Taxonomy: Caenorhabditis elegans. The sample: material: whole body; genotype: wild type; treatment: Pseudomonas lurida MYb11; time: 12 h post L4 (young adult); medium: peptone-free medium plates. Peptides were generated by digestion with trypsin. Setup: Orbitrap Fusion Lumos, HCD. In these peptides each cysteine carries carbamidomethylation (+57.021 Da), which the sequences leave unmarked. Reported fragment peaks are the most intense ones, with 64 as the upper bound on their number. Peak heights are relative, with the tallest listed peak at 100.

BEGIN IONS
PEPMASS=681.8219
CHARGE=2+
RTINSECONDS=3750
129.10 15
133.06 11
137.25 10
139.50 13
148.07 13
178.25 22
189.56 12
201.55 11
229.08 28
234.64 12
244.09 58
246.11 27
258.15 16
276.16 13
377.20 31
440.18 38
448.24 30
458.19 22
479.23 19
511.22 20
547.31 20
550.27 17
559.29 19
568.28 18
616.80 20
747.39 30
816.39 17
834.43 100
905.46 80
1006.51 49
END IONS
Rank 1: (+42.01)-ADQTASAEVATEK
How sure: confident, 99%
Molecular formula: C55H91N15O25; Monoisotopic mass: 1361.6311 Da; Backbone bonds with an ion: 9 of 12; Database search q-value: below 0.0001; Protein: Dosage compensation protein dpy-30 (dpy-30, Q10661); Observed mass: 1361.629 Da; Order taken from the database: A1-D2, A7-E8, E12-K13
Fragment matches: 276.16 is y2, 377.20 is y3, 448.24 is y4, 547.31 is y5, 747.39 is y7, 834.43 is y8, 905.46 is y9, 1006.51 is y10, 229.08 is b2, 458.19 is b4, 129.10 is y1-H2O, 258.15 is y2-H2O, 559.29 is y11-NH3 2+, 616.80 is y12-NH3 2+, 440.18 is b4-H2O, 511.22 is b5-H2O, 244.09 is int. DQ